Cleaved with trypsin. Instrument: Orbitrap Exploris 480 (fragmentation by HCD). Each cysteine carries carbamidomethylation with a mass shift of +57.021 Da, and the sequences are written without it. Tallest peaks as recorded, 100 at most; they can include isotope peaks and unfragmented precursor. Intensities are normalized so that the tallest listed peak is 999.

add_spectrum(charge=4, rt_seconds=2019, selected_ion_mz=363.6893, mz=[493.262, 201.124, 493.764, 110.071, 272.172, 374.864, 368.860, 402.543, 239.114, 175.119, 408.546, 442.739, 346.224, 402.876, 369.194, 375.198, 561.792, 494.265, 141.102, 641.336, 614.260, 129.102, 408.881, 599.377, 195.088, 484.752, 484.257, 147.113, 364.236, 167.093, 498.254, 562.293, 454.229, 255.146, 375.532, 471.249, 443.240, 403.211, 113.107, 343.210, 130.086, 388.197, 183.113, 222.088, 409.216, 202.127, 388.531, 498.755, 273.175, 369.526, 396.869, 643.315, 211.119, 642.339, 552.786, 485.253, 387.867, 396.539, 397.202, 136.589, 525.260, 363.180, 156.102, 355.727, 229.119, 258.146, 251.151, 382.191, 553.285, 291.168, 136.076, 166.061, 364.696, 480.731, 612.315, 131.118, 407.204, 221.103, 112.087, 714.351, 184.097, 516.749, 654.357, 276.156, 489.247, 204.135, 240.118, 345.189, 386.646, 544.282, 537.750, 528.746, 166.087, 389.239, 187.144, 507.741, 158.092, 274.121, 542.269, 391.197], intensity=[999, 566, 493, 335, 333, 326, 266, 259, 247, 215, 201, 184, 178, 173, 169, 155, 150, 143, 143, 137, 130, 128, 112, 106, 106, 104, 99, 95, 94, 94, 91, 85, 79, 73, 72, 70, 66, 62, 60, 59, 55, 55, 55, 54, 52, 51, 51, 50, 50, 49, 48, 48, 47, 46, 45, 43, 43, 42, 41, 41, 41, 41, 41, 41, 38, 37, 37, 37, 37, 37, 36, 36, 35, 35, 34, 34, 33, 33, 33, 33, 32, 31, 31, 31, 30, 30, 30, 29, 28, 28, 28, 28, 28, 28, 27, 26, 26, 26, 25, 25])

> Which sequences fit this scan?
1. DLTHTSRPSNAPR: near certain, 99%

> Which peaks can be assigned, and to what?
mz,ion
175.119,y1
272.172,y2
136.589,y2(2+)
343.210,y3
544.282,y5
641.336,y6
442.739,y8(2+)
493.262,y9(2+)
561.792,y10(2+)
374.864,y10(3+)
612.315,y11(2+)
408.546,y11(3+)
229.119,b2
498.254,b9(2+)
158.092,y1-NH3
255.146,y2-NH3
484.257,y9-H2O(2+)
484.752,y9-NH3(2+)
552.786,y10-H2O(2+)
489.247,b9-H2O(2+)
201.124,a2
211.119,internal TH-CO
221.103,internal TH-H2O
239.114,internal TH
345.189,internal TSR
110.071,imm(H)
112.087,imm(R-NH3)
202.127,a2+i
240.118,internal TH+i
273.175,y2+i
375.198,y10(3+)+i
375.532,y10(3+)+2i
408.881,y11(3+)+i
409.216,y11(3+)+2i
443.240,y8(2+)+i
485.253,y9-NH3(2+)+i
493.764,y9(2+)+i
494.265,y9(2+)+2i
498.755,b9(2+)+i
553.285,y10-H2O(2+)+i
562.293,y10(2+)+i
642.339,y6+i

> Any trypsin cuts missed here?
No missed sites.

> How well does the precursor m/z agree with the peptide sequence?
The error is +0.3 ppm relative to the theoretical m/z of 363.6892.